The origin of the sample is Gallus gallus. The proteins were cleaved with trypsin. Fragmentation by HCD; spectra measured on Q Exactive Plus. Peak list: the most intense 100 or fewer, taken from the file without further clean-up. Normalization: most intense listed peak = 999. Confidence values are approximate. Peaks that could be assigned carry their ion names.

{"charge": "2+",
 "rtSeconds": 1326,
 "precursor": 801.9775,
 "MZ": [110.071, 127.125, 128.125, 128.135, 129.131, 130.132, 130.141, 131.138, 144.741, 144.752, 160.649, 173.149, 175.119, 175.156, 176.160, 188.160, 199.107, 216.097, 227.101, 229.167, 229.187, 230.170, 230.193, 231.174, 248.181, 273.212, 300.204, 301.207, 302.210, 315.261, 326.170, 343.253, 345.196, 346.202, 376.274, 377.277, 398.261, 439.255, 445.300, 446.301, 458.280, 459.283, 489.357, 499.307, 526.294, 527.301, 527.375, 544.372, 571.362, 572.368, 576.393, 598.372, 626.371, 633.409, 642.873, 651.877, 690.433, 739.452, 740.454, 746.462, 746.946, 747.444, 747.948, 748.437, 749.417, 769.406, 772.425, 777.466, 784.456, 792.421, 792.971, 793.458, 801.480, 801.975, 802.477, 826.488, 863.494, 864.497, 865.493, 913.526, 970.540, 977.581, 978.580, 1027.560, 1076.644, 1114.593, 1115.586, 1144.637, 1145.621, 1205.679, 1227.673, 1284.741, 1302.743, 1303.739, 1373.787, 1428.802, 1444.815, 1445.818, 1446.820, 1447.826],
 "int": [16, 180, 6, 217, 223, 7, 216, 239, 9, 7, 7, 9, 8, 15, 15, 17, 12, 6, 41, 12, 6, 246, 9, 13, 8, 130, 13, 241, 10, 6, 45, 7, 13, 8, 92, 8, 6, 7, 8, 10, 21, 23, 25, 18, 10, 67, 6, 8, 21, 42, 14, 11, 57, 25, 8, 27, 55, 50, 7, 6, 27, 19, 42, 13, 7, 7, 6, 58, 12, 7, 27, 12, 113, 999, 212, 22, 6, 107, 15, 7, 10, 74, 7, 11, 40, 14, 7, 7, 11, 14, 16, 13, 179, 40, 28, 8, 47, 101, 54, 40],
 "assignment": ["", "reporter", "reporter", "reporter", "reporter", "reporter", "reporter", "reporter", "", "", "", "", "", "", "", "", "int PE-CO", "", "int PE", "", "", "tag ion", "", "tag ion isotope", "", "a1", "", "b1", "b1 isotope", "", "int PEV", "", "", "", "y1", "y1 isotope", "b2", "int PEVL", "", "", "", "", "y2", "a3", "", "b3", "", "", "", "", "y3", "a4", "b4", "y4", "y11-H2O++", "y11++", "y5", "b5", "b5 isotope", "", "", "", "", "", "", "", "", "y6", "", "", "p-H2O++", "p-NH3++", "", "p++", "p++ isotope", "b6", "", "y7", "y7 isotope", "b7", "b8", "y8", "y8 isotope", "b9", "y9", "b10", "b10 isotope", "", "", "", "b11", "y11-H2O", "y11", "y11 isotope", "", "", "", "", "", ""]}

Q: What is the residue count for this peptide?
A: It has 12 residues.

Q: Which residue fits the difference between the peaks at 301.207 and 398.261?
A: Taking the difference yields 97.054, in agreement with proline (P), residue mass 97.053.

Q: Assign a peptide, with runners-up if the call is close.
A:
#1 [+229.1629]-APEVLSSGGSLK[+229.1629] [near certain, 99%]

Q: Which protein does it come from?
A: CDKN1A interacting zinc finger protein 1 (CIZ1, A0A8V1AJK6), residues 234 to 245.

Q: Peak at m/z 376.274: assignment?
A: It is y1 at m/z 376.274: the last residue (K), charge 1+.